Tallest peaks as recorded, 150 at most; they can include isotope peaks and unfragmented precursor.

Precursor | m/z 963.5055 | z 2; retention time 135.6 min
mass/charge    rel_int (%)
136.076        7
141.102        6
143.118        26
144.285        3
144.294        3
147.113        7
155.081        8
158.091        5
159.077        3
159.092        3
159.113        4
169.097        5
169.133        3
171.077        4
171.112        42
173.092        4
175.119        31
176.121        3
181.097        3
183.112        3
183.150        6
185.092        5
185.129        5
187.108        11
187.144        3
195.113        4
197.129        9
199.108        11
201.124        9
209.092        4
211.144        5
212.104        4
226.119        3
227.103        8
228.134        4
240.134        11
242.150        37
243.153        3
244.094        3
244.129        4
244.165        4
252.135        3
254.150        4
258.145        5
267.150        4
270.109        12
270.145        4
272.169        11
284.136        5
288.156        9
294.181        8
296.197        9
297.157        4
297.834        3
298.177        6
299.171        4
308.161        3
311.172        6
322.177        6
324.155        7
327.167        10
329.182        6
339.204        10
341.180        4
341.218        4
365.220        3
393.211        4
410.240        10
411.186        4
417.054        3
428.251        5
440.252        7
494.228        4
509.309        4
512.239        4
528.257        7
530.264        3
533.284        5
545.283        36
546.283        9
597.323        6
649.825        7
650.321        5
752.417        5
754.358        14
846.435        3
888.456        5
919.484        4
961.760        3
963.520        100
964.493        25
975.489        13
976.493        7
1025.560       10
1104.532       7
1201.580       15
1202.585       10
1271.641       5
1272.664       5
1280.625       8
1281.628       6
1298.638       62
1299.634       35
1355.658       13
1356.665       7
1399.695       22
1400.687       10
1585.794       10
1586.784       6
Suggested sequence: GLAVSVTPPESTLEPWSR, probability 99%
Modified residues: none; Error: +3.6 ppm; Matched intensity: 56%; Bonds covered: 12 of 17; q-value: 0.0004; From protein: Deleted in lung and esophageal cancer protein 1 Ig-like domain-containing protein (CHLRE_06g296850v5, A0A2K3DQM4); Protein's organism: Chlamydomonas reinhardtii; Measured neutral mass: 1924.996 Da; Stretches of unproven order: G1-L2, T12-E14, P15-S17
Peak labels:
143.118 → a2
158.091 → y1-NH3
159.092 → imm(W)
159.113 → VS-CO internal
169.097 → VS-H2O internal
171.112 → b2
175.119 → y1
176.121 → y1 13C
181.097 → TP-H2O internal
183.112 → VT-H2O internal
185.129 → LA internal
187.108 → VS internal
195.113 → PP internal
199.108 → TP internal
201.124 → VT internal
209.092 → PE-H2O internal
227.103 → PE internal
240.134 → AVS-H2O internal
242.150 → b3
243.153 → b3 13C
258.145 → AVS internal
270.145 → SVT-H2O internal
288.156 → SVT internal
298.177 → VTP internal
324.155 → PPE internal
341.218 → b4
410.240 → b5-H2O
411.186 → PPES internal
428.251 → b5
509.309 → b6-H2O
512.239 → PPEST internal
528.257 → y4-NH3
545.283 → y4
546.283 → y4 13C
649.825 → y11 2+
650.321 → y11 2+ 13C
888.456 → y7
975.489 → y8
976.493 → y8 13C
1104.532 → y9
1201.580 → y10
1202.585 → y10 13C
1280.625 → y11-H2O
1281.628 → y11-H2O 13C
1298.638 → y11
1299.634 → y11 13C
1399.695 → y12
1400.687 → y12 13C
1585.794 → y14

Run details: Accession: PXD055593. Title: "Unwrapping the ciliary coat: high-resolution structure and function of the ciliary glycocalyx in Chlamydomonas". Source organism: Chlamydomonas reinhardtii. Recorded for this sample: strain: M32; genotype: wild type; material: isolated cilia. Peptides were generated by digestion with trypsin. Acquisition details: instrument Q Exactive HF, fragmentation HCD.